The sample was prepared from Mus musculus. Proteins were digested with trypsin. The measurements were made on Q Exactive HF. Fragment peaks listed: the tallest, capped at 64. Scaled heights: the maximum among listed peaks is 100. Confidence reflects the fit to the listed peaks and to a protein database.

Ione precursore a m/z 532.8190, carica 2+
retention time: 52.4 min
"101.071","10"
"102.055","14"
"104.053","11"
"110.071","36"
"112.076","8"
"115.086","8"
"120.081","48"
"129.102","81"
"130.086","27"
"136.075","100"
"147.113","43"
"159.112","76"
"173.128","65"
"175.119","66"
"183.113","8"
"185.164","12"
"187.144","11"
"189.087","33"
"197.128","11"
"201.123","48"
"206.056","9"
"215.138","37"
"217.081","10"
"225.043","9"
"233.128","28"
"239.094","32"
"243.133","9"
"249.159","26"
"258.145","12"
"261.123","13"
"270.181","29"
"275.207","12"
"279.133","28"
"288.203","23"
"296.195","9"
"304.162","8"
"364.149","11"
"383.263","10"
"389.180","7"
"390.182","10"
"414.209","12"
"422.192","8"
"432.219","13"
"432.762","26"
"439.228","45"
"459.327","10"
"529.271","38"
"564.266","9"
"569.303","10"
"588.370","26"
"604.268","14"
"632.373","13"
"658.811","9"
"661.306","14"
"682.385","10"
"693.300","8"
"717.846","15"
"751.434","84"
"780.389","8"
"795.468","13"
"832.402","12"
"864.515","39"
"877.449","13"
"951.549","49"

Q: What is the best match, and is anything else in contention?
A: LSIYEALKK
P(correct): 99%
Could also be: none

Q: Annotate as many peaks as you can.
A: immonium E (102.055); y1-18 (129.102); y1-17 (130.086); immonium Y (136.075); y1 (147.113); a2 (173.128); b2-18 (183.113); b2 (201.123); y2 (275.207); b3-18 (296.195); internal YEA (364.149); y7^2+ (432.762); y4 (459.327); y5 (588.370); y6 (751.434); y7 (864.515); y8 (951.549)

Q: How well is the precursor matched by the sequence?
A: That is an error of -4.0 ppm, since the calculated m/z is 532.8211.

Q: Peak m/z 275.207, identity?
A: The peak at m/z 275.207 comes from y2, that is, the last 2 residues (KK), charge 1+.

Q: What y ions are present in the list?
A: y1, y2, y4, y5, y6, y7 and y8.

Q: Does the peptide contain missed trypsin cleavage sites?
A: 1 (after K8).